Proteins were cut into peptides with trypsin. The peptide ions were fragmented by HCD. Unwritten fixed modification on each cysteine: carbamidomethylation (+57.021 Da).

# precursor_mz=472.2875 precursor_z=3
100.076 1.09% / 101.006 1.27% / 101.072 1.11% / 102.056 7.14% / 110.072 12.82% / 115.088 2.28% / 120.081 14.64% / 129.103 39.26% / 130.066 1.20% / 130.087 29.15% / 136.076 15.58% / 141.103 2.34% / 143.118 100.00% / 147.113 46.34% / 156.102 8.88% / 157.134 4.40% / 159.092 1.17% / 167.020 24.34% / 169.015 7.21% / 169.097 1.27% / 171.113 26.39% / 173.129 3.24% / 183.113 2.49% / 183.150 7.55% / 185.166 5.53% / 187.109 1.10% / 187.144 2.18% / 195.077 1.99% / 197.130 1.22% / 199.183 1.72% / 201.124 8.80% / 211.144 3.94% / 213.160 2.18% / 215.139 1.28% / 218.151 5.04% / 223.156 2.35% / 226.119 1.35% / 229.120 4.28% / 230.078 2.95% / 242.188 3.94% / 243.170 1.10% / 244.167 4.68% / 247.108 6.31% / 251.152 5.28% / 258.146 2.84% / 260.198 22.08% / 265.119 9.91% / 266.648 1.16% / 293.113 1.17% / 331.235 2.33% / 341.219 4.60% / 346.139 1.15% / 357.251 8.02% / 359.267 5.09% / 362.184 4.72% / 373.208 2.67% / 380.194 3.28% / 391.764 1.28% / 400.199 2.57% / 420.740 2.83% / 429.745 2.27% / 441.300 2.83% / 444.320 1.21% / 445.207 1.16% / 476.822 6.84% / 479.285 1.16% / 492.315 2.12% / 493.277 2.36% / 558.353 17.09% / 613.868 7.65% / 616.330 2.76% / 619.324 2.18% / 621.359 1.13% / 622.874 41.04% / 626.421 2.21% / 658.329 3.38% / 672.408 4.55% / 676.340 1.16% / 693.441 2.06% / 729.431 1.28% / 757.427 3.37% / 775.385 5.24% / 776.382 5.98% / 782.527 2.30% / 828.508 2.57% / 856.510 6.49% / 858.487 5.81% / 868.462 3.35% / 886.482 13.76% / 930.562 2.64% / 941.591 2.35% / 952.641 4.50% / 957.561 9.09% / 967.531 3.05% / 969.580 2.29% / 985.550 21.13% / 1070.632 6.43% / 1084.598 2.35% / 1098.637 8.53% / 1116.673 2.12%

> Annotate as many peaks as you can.
y1 +K	147.113
y2 +L	260.198
y3 +V	359.267
y6 +GPI	626.421
y7 +R	782.527
y7^2	391.764
y8^2 +V	441.300
y9 +A	952.641
y9^2	476.822
y10^2 +Y	558.353
y11^2 +E	622.874
y12^2 +V	672.408
b2 +AV	171.113
y1-H2O	129.103
y1-NH3	130.087
y2-H2O	242.188
y2-NH3	243.170
y11-H2O^2	613.868
b4-H2O	445.207
a2	143.118
internal PI-CO	183.150
internal IV-CO	185.166
internal VE-CO	201.124
internal PI	211.144
internal IV	213.160
internal VE	229.120
internal EY-CO	265.119
internal EY	293.113
E immonium	102.056
Y immonium	136.076

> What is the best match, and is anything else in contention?
AVEYAVRGPIVLK
Probability correct: 99%